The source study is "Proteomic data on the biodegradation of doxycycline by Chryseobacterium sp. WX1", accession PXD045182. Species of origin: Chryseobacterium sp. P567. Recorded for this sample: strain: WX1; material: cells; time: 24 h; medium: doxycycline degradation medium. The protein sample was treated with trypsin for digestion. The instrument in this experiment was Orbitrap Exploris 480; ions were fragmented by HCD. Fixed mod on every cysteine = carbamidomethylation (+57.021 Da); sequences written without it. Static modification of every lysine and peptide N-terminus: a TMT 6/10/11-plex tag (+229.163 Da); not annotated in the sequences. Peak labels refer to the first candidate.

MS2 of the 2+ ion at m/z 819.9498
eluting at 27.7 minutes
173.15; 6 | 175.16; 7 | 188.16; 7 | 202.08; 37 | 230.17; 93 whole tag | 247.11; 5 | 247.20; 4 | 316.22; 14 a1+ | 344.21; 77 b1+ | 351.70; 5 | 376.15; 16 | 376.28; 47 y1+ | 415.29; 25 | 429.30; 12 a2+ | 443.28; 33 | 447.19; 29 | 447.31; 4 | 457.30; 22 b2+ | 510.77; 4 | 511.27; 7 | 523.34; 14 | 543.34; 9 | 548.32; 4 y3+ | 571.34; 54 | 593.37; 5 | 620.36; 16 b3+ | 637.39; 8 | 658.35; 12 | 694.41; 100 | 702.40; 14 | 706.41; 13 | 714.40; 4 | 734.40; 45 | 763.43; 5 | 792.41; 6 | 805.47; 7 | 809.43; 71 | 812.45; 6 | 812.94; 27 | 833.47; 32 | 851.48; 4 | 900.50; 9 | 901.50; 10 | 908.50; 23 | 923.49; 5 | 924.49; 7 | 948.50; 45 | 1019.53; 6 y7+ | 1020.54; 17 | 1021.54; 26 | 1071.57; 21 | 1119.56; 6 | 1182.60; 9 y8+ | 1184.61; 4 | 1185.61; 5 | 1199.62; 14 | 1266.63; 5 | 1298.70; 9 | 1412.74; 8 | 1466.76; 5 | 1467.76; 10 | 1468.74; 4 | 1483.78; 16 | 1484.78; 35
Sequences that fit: {"NIYPPNYGDK": "98%"}
Molecular formula: C70[13C]8H117N15[15N]2O21 | Mass error: +1.9 ppm | Cleavages seen: 5 of 9 | Observed mass: 1637.885 Da | Residues the ladder does not order: P4-Y7, G8-D9